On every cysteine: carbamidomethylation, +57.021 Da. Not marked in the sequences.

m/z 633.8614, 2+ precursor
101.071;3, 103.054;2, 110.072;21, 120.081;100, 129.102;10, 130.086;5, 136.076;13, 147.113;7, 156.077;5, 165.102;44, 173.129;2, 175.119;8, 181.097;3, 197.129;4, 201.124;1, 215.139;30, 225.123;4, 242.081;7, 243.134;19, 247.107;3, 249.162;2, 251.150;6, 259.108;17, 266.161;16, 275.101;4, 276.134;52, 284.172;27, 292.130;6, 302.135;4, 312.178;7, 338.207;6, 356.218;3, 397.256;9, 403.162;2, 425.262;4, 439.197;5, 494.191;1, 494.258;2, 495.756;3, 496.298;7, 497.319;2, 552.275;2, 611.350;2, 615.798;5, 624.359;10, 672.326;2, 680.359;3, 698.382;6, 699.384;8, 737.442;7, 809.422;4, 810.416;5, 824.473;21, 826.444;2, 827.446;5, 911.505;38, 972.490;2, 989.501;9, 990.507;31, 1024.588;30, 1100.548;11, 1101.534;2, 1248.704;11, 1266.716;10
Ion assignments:
101.07  imm(Q)
110.07  imm(H)
175.12  y1
215.14  a2
225.12  b2-H2O
243.13  b2
312.18  y2
338.21  b3-H2O
356.22  b3
425.26  y3
496.30  y4
624.36  y5
737.44  y6
824.47  y7
911.51  y8
1024.59  y9
1266.72  precursor
Potential peptides:
1. EILSSLQALHR (prob. 0.99)
Modifications: none; Calculated monoisotopic mass: 1265.7092 Da; Error: -0.7 ppm; Cleavages seen: 9 of 10; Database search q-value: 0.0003; Source protein: Ferritin (NEMVEDRAFT_v1g123261, A7SM22); Residues: 97-107; Organism: Nematostella vectensis; Observed mass: 1265.708 Da; Order not shown by the fragments: E1-I2

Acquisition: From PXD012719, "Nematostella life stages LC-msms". In terms of species, the sample is from Nematostella vectensis. Protease for the digest: trypsin. Data were collected on Q Exactive. Multiply charged fragments may be listed at their singly charged m/z, since the data were charge-deconvoluted.